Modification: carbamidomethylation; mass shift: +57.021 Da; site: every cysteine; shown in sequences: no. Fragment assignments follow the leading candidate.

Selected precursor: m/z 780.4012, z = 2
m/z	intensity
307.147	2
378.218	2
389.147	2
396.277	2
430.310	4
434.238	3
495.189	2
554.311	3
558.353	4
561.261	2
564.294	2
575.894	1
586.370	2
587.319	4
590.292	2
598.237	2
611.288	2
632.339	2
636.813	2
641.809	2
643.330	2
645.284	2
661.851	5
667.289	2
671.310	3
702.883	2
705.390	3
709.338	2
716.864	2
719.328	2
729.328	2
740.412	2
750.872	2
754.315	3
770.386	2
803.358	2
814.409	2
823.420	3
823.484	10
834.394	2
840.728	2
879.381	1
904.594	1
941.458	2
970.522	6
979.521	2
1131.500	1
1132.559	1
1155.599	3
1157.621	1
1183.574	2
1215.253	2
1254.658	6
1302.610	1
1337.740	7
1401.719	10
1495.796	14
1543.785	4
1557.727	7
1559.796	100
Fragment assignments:
430.310: y4+
558.353: y5+
590.292: b6+
641.809: b12-H2O++
719.328: b7-H2O+
823.484: y7+
970.522: y8+
1155.599: y10+
1254.658: y11+
1337.740: y12-CH4SO+
1401.719: y12+
1559.796: prec+
Best hit: SAFVGQM(+15.99)HQQGILK
Confidence: 99%
Also possible: none in contention
Modifications: oxidation on M7; Formula: C68H110N20O20S; Calculated monoisotopic mass: 1558.7926 Da; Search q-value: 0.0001; Organism: Mus musculus; Peptide ends: one end was not made by the enzyme; Stretches of unproven order: S1-A2, G5-Q6, H8-Q9, G11-K14

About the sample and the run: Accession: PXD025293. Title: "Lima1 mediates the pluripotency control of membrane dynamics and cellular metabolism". In terms of species, the sample is from Mus musculus. Proximity-biotinylated lysates (1 mg) digested with LysC/trypsin; biotinylated peptides enriched with anti-biotin antibody beads; C18 Stage tips; nanoElute C18 90 min gradient; timsTOF Pro positive mode PASEF. The sample: treatment: proximity-dependent biotinylation of Lima1 interactors; extract: anti-biotin antibody enrichment of biotinylated peptides. Digestion enzyme: trypsin. Tandem mass spectra were obtained on timsTOF Pro. Where isotope peaks gave a fragment's charge, it was converted to its singly charged m/z.